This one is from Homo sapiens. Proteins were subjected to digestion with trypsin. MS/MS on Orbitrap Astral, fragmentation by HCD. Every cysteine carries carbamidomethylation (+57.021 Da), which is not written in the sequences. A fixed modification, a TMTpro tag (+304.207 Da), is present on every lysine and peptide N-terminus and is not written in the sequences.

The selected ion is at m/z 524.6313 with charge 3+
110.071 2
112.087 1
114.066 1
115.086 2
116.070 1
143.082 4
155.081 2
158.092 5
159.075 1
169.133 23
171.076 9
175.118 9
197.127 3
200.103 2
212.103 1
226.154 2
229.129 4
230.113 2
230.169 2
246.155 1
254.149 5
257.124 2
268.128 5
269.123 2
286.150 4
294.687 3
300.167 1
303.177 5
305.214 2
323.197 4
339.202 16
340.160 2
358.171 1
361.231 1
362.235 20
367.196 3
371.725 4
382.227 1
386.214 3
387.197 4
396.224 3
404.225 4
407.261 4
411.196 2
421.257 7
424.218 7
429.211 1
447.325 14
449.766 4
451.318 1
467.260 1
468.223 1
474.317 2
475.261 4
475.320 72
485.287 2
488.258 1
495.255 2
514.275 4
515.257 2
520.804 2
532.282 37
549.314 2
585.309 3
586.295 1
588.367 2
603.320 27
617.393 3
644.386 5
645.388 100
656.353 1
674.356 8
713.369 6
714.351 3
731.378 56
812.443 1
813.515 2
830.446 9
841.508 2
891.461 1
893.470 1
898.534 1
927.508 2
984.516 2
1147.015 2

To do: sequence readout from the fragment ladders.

Neutral precursor mass: 1570.872 Da, from m/z 524.6313 at charge 3+.

y series from the C-terminal end, starting value H2O + H+ (19.018):
y1 175.118: +156.100 = R
y2 246.155: +71.037 = A
y3 303.177: +57.022 = G
y4 404.225: +101.048 = T
y5 475.261: +71.036 = A
y6 532.282: +57.021 = G
y7 603.320: +71.038 = A
y8 674.356: +71.036 = A
y9 731.378: +57.022 = G
y10 830.446: +99.068 = V
y12 984.516: +154.070 = perhaps G + P (order unknown)
MH+ minus the last y ion: 587.36 = an unassigned stretch

b series, N-terminal end first, starting from the mass of a proton (1.007):
b1 362.235: +361.228 = G with the terminal +304.21
b2 475.320: +113.085 = L/I
b3 588.367: +113.047 = P(+15.99)
b4 645.388: +57.021 = G
b6 841.508: +196.120 = perhaps P + V (order unknown)
b7 898.534: +57.026 = G

From b 645.388, y 830.446 and the neutral mass: 97.05 = P

Result: GIP(+15.99)GPVGAAGATGAR, 1570.875 Da (calculated). The steps do not tell L from I, so the letters chosen there are not shown by the ladders.

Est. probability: 90%
Peak assignments: imm(R-17) 112.09, internal AA-28 115.09, internal AA 143.08, internal GP 155.08, y1-17 158.09, internal TG 159.08, internal PV-28 169.13, internal P(+15.99)G 171.08, y1 175.12, internal PV 197.13, internal GAA 200.10, internal GAT-18 212.10, y2-17 229.13, internal GAT 230.11, y2 246.16, internal GPV 254.15, internal GAAG 257.12, internal P(+15.99)GP 268.13, y3-17 286.15, y3 303.18, tag ion 305.21, b1 362.24, internal P(+15.99)GPV 367.20, y4-18 386.21, y4-17 387.20, internal PVGAA 396.22, y4 404.23, internal P(+15.99)GPVG 424.22, a2 447.33, y5 475.26, b2 475.32, internal P(+15.99)GPVGA 495.26, y6-18 514.28, y6-17 515.26, y6 532.28, y7-18 585.31, y7-17 586.30, b3 588.37, y7 603.32, a4 617.39, b4 645.39, y8 674.36, y9-18 713.37, y9-17 714.35, y9 731.38, y10-18 812.44, a6 813.52, y10 830.45, b6 841.51, b7 898.53, y12 984.52